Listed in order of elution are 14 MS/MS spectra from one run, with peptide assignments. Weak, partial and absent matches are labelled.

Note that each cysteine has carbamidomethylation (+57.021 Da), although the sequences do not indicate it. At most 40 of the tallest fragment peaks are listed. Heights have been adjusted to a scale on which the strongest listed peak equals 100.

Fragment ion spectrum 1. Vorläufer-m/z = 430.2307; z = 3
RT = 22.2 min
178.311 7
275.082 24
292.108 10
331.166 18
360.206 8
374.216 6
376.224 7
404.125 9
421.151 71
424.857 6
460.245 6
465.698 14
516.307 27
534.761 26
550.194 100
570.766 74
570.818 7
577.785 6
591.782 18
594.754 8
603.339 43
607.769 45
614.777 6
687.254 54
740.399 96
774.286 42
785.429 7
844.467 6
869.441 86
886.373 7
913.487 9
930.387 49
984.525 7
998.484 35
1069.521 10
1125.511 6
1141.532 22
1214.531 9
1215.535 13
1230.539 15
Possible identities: {"REALPGSGQARF": "very likely, 90%"}
Fragment annotation: {"374.216": "c3", "570.818": "c11^2", "785.429": "c8", "913.487": "c9", "984.525": "c10"}

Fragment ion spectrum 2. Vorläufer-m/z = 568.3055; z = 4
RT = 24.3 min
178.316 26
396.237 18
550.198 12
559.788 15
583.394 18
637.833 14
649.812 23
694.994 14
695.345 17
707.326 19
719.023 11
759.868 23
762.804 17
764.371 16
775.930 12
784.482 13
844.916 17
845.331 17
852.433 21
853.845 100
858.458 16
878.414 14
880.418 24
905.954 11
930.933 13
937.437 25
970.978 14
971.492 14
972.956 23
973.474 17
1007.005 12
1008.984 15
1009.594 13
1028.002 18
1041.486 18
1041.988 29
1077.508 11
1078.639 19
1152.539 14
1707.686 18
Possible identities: {"KILPNDECKKAHVQKVTDF": "toss-up, 60%"}
Fragment annotation: {"583.394": "c5", "775.930": "c13^2", "844.916": "z14^2", "1007.005": "z17^2"}

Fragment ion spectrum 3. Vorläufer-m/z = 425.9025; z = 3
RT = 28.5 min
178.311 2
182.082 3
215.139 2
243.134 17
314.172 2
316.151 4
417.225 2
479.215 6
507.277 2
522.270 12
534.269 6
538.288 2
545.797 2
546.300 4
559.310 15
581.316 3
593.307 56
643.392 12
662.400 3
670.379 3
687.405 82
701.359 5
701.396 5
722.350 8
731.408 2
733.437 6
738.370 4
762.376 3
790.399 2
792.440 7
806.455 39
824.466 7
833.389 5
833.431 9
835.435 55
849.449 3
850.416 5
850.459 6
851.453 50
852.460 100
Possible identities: {"RVSGETDLSKAL": "very likely, 85%"}
Fragment annotation: {"545.797": "c10^2", "546.300": "c5", "581.316": "c11^2", "731.408": "z7", "762.376": "c7"}

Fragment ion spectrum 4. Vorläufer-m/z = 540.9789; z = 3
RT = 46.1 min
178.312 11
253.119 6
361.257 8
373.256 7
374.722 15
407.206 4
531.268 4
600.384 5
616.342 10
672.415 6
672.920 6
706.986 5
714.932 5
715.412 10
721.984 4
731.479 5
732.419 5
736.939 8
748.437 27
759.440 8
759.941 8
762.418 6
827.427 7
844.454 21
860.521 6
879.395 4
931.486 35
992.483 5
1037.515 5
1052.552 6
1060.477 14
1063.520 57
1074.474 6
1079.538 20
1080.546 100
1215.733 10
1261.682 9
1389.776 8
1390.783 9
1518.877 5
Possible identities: {"SKKELKELLEKEF": "near certain, 99%"}
Fragment annotation: {"361.257": "c3", "407.206": "z3", "672.415": "c11^2", "672.920": "c11^2 13C", "731.479": "c6", "736.939": "c12^2", "759.440": "z12^2", "759.941": "z12^2 13C", "762.418": "z6", "860.521": "c7", "1215.733": "c10", "1261.682": "z10", "1389.776": "z11", "1390.783": "z11+H", "1518.877": "z12+H"}

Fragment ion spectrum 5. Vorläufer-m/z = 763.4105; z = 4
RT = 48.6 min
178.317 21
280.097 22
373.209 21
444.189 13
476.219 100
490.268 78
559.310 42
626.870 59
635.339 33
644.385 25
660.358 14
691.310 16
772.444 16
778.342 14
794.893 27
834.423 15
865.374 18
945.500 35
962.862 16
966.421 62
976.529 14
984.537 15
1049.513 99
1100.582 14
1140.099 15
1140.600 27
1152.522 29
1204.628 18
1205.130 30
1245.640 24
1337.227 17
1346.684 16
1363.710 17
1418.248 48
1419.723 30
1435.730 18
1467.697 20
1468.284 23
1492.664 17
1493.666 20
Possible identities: {"TVQAARQNVDHSQEAAKAKEVLPAIRGY": "very likely, 90%"}
Fragment annotation: {"644.385": "c6", "660.358": "z6", "772.444": "c7", "945.500": "z26^3", "962.862": "c27^3", "976.529": "z18^2", "984.537": "y18^2", "1100.582": "c10", "1140.099": "c21^2", "1140.600": "z21^2", "1204.628": "z22^2", "1205.130": "z22^2 13C", "1337.227": "c25^2"}

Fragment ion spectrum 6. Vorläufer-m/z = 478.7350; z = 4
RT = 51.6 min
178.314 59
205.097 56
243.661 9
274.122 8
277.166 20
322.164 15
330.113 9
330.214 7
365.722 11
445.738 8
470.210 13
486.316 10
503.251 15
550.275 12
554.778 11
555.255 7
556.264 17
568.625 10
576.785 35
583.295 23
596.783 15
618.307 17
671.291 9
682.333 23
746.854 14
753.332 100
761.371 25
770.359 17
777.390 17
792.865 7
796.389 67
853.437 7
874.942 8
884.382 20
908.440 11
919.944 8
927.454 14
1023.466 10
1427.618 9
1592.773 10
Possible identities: {"SPKRFPCDFGPGEVRY": "near certain, 99%"}
Fragment annotation: {"205.097": "internal FG", "243.661": "c4^2", "322.164": "z2", "330.214": "c3", "365.722": "c6^2", "445.738": "c7^2", "486.316": "c4", "503.251": "c8^2", "550.275": "z4", "576.785": "c9^2", "583.295": "c15^3", "596.783": "b10^2", "682.333": "c12^2", "746.854": "c13^2", "761.371": "z7", "777.390": "y7", "796.389": "c14^2", "908.440": "z8", "1023.466": "z9", "1427.618": "z12"}

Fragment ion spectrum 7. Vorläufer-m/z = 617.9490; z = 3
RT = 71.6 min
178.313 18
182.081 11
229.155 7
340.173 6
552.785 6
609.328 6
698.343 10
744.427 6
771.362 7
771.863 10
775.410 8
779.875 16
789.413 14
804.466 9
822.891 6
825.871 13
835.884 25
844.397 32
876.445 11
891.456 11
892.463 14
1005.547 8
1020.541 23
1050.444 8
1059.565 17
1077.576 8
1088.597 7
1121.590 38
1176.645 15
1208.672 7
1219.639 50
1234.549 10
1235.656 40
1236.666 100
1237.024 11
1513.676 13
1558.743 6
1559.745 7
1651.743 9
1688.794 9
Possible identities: {"GQHHVSVGGLGDSFYEY": "very likely, 90%"}
Fragment annotation: {"182.081": "y1", "340.173": "c3", "698.343": "c14^2", "771.362": "b15^2", "771.863": "b15^2 13C", "779.875": "c15^2", "825.871": "z15^2", "835.884": "b16^2", "844.397": "c16^2", "876.445": "c9", "1050.444": "y9", "1513.676": "z14", "1558.743": "c15", "1559.745": "c15 13C", "1651.743": "z15+H"}

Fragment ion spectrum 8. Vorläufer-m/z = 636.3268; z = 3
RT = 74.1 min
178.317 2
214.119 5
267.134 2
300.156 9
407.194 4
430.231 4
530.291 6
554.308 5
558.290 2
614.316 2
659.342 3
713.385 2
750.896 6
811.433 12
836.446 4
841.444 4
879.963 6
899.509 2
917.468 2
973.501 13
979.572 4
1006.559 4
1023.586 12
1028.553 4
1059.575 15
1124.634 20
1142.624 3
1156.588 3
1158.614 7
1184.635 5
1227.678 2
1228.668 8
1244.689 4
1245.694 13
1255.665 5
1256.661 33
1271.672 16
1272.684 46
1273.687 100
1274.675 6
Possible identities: {"GHSKEAAAPAPIGELAPGSF": "toss-up, 60%"}
Fragment annotation: {"407.194": "y4", "750.896": "b16^2", "836.446": "c18^2", "879.963": "c19^2", "917.468": "z19^2"}

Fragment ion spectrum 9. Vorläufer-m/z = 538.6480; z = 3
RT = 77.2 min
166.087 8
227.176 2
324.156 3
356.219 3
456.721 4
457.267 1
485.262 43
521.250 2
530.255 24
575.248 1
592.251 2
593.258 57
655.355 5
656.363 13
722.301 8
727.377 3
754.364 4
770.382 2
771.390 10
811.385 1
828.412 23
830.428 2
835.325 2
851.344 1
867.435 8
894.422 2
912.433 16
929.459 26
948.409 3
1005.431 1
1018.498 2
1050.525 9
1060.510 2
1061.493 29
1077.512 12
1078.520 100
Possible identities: {"LVKNIQLEDGKMIL": "long shot, 35%"}
Fragment annotation: {"227.176": "y2-H2O"}

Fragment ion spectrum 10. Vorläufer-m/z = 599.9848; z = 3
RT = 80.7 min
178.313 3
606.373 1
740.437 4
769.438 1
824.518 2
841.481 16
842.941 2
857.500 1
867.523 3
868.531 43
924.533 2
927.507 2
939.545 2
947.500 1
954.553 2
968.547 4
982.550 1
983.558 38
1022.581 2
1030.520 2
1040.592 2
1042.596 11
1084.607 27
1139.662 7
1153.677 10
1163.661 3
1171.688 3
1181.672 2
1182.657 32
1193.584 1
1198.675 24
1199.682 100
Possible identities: {"LIQPHYASDLDKVEGL": "very likely, 90%"}
Fragment annotation: {"606.373": "c5", "769.438": "c6", "927.507": "c8", "1030.520": "z10", "1193.584": "z11"}

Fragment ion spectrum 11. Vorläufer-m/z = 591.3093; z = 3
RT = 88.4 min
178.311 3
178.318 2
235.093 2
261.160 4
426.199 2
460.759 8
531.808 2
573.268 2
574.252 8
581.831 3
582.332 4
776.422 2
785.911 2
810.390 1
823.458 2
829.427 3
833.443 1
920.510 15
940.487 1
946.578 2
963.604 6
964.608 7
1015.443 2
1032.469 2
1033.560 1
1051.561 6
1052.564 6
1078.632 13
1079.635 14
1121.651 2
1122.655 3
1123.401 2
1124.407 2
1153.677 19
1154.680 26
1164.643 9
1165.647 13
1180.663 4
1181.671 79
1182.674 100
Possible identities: {"WPGHIAPGVTHELASSL": "very likely, 90%"}
Fragment annotation: {"776.422": "c7", "785.911": "c15^2", "829.427": "c16^2", "833.443": "c8", "940.487": "z9", "1033.560": "c10"}

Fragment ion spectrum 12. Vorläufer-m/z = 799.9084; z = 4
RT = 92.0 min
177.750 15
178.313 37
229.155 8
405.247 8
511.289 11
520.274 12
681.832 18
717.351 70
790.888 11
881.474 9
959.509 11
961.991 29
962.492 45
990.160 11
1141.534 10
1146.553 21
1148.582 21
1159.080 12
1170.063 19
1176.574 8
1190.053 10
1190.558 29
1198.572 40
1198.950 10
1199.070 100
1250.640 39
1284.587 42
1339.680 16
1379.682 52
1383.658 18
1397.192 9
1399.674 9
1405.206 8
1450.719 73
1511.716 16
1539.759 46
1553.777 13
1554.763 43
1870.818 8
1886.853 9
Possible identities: {"KTASDFITKM(ox)DYPKQTQVSVLPEGGETPL": "toss-up, 60%"}
Fragment annotation: {"229.155": "y2", "405.247": "c4", "520.274": "c5", "881.474": "c8", "990.160": "b27^3", "1159.080": "z21^2", "1339.680": "z24^2", "1397.192": "z25^2", "1405.206": "y25^2", "1450.719": "b13-CH4SO"}

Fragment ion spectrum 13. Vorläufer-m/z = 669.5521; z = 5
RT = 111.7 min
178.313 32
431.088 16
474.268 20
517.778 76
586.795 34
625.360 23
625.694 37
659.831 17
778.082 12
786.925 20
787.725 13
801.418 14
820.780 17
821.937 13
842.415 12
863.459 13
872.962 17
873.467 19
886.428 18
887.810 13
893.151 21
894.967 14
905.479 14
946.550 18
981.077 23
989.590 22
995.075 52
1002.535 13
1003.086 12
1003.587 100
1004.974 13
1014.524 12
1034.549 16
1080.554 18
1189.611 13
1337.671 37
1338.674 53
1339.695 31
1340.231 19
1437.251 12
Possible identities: {"AKADAAPDEKVLDSGFREIENKAIQDPRLF": "very likely, 90%"}
Fragment annotation: {"474.268": "c5", "786.925": "y13^2", "801.418": "c22^3", "863.459": "z22^3", "886.428": "c9", "894.967": "c17^2", "905.479": "c25^3", "1002.535": "z17^2", "1014.524": "c10", "1080.554": "c20^2"}

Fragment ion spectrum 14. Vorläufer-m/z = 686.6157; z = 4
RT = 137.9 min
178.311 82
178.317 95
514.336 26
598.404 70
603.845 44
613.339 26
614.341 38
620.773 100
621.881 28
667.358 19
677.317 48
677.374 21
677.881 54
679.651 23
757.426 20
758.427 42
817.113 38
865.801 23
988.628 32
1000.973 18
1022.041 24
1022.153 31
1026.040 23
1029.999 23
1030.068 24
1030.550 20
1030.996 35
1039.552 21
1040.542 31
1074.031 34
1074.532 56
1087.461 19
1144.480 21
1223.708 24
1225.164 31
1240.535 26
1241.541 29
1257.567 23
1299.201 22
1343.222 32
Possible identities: {"TLPRIKVTTSQDM(ox)LSIMEKLEFF": "likely, 70%", "TLPRIKVTTSQDMLSIM(ox)EKLEFF": "long shot, 20%"}
Fragment annotation, assuming the first: {"514.336": "c9^2", "598.404": "c5", "621.881": "c11^2", "667.358": "z5", "865.801": "c22^3", "1022.041": "b18-H2O^2", "1039.552": "c18^2", "1074.031": "z18^2", "1074.532": "z18^2 13C"}

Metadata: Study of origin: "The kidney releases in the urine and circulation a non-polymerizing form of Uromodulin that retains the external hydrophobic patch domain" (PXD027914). The analysed material came from Homo sapiens. Conditions of this sample: method: Orbitrap Fusion Lumos, chymotrypsin digest, EThcD. Proteolysis: chymotrypsin. MS/MS fragmentation: EThcD.